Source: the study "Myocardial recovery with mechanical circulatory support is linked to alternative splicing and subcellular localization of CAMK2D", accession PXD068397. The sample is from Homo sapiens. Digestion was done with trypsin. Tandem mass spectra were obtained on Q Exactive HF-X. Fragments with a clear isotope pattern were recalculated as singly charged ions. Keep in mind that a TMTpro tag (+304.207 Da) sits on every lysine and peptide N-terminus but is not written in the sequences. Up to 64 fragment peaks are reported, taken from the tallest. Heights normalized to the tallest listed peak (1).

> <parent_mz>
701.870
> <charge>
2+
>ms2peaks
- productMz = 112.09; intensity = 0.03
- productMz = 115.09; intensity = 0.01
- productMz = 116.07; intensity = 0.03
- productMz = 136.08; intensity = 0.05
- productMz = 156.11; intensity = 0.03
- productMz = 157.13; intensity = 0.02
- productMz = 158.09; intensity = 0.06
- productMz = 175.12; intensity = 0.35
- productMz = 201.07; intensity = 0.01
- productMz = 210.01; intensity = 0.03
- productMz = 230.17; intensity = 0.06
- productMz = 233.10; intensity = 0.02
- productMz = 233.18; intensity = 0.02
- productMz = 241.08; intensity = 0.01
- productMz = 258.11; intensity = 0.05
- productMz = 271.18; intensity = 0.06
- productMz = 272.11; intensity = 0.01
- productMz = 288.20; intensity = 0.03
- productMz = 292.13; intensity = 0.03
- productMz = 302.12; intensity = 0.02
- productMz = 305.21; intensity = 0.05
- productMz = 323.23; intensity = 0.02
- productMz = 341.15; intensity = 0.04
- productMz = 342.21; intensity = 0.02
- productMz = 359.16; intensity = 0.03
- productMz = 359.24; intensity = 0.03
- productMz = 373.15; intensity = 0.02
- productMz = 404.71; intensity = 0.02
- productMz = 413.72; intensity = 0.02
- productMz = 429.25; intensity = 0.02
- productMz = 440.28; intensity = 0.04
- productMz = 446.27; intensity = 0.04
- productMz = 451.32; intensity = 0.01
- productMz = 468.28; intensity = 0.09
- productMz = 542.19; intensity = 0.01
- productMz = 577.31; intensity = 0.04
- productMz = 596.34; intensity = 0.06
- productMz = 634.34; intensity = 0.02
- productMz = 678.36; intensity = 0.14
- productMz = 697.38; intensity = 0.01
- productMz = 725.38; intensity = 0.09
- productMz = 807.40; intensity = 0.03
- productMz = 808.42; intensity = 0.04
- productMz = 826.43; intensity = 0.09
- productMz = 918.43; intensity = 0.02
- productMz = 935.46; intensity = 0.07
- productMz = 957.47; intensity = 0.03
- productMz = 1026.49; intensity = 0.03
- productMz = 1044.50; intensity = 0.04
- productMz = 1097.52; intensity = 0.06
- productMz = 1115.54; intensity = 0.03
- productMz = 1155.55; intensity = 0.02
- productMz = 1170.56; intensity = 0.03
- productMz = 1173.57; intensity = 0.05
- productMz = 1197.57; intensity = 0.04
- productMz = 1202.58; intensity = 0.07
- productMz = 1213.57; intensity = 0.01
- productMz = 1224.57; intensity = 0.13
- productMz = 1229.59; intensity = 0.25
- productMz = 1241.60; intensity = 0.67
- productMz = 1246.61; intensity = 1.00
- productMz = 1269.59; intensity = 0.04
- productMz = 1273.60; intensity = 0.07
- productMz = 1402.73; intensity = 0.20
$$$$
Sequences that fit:
#1 YQETMSAIR [99%]
Molecular formula: C54[13C]7H100N14[15N]2O19S
Bonds covered: 8 of 8
Protein: Dystrophin (DMD, P11532)
Position in protein: 944-952
Organism: Homo sapiens
Measured neutral mass: 1401.725 Da
Peaks accounted for:
- 175.12: y1
- 288.20: y2
- 359.24: y3
- 446.27: y4
- 577.31: y5
- 678.36: y6
- 807.40: y7
- 935.46: y8
- 468.28: b1
- 596.34: b2
- 725.38: b3
- 826.43: b4
- 957.47: b5
- 1044.50: b6
- 1115.54: b7
- 158.09: y1-NH3
- 271.18: y2-NH3
- 342.21: y3-NH3
- 429.25: y4-NH3
- 918.43: y8-NH3
- 808.42: b4-H2O
- 1026.49: b6-H2O
- 1097.52: b7-H2O
- 440.28: a1
- 697.38: a3
- 1402.73: parent
- 341.15: internal QET-H2O
- 359.16: internal QET
- 112.09: Imm-R-NH3
- 136.08: Imm-Y
- 305.21: intact tag